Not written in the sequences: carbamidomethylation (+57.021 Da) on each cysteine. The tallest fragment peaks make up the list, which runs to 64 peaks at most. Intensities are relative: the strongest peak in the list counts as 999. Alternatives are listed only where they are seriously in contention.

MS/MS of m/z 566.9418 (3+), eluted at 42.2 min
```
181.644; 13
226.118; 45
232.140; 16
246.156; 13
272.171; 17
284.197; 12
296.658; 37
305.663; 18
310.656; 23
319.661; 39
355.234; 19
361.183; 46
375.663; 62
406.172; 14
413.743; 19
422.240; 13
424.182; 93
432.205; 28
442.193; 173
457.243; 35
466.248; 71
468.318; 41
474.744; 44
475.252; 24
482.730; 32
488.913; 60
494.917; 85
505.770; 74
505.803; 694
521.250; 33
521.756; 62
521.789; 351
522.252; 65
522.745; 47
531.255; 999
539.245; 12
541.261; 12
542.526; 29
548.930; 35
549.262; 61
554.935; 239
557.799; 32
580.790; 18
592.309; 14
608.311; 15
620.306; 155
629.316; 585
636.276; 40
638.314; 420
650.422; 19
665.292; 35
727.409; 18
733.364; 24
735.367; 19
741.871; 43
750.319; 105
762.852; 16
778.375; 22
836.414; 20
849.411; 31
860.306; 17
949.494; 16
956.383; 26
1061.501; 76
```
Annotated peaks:
  531.255 y9²⁺
  629.316 y11²⁺
  638.314 b6
  442.193 b4
  620.306 b6-H2O
  750.319 y6
  424.182 b4-H2O
  494.917 y13³⁺
  1061.501 y9
  522.252 y9-H2O²⁺
  375.663 y6²⁺
  522.745 y9-NH3²⁺
  226.118 PQ internal
  741.871 y13²⁺
  636.276 y5
  521.250 y4
  482.730 y8²⁺
  432.205 y7²⁺
  733.364 y13-NH3²⁺
  836.414 b8
  735.367 b7
  580.790 y10²⁺
  949.494 b9
  246.156 y2
  422.240 PQPV internal
  539.245 b5
  541.261 PTLND internal
Match: ESPQPVPTLNDQM(ox)AR (0.99)
Modifications: oxidation on M13
Elemental formula: C70H115N21O26S
Error: -0.4 ppm
Intensity explained: 58%
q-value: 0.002
Neutral mass: 1697.804 Da
Order taken from the database: E1-S2, P3-Q4, Q12-M13, A14-R15

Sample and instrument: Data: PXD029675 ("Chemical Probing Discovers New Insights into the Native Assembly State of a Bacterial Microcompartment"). The sample derives from Salmonella enterica subsp. enterica serovar Typhimurium str. LT2. Experimental condition: strain: LT2; treatment: DSSO cross-linker. Proteins were cut into peptides with trypsin. Fragmentation was carried out by CID, with Orbitrap Fusion Lumos as the instrument.